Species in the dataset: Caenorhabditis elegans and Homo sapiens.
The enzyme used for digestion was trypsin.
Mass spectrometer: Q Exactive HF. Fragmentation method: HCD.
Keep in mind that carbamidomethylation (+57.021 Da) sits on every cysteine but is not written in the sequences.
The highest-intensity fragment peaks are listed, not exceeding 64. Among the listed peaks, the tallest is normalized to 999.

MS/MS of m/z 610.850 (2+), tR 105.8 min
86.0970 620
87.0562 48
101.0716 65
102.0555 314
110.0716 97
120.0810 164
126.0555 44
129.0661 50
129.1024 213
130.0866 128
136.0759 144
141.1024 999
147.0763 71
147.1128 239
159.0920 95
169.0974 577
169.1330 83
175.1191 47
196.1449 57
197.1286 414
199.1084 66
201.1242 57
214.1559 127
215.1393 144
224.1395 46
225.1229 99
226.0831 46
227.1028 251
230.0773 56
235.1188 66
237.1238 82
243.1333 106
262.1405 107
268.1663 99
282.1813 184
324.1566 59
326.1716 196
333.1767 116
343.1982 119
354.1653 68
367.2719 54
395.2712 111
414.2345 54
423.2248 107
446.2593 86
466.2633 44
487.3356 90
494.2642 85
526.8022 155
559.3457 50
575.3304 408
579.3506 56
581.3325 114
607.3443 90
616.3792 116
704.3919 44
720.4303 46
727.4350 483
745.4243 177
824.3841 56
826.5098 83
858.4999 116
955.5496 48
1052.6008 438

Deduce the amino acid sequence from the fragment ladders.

Precursor (2+) at m/z 610.850: neutral mass 1219.685 Da.

y series | from C-terminus | start H2O + H+ (19.018):
y1 147.1128: +128.0950 = K
y2 262.1405: +115.0277 = D
y3 333.1767: +71.0362 = A
y4 446.2593: +113.0826 = L/I
y5 559.3457: +113.0864 = L/I
y7 727.4350: +168.0893 = perhaps A + P (order unknown)
y8 826.5098: +99.0748 = V
y9 955.5496: +129.0398 = E
y10 1052.6008: +97.0512 = P
Last y ion to whole peptide (MH+): 168.09 = perhaps A + P (order unknown)

b series, N-terminal residue first, counted from a proton (1.007):
b2 169.0974: +168.0901 = perhaps A + P (order unknown)
b(n) 494.2642: +325.1668 = a stretch that the mass alone does not identify

These singly charged ions give only part of the sequence: [168.0901 Da]PEV[168.0893 Da]LLADK. I and L are not distinguished.

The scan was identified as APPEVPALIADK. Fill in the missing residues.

168.0901: AP, 168.090 by calculation
168.0893: PA, 168.090 by calculation
Calculated mass 1219.681 Da; observed 1219.685 Da.

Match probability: 0.99
Matched peaks: 141.1024 [a2], 86.0970 [imm L/I], 169.0974 [b2], 727.4350 [y7], 1052.6008 [y10], 197.1286 [int. VP], 575.3304 [y11^2], 102.0555 [imm E], 227.1028 [int. PE], 147.1128 [y1], 129.1024 [y1-H2O], 326.1716 [int. PEV], 282.1813 [int. PAL], 526.8022 [y10^2], 130.0866 [y1-NH3], 333.1767 [y3], 581.3325 [int. PALIAD], 262.1405 [y2], 423.2248 [int. PPEV], 268.1663 [int. VPA], 607.3443 [int. PEVPAL], 446.2593 [y4], 494.2642 [b5], 169.1330 [int. VP-CO], 826.5098 [y8], 199.1084 [int. PE-CO], 324.1566 [int. PPE], 559.3457 [y5], 955.5496 [y9], 466.2633 [a5]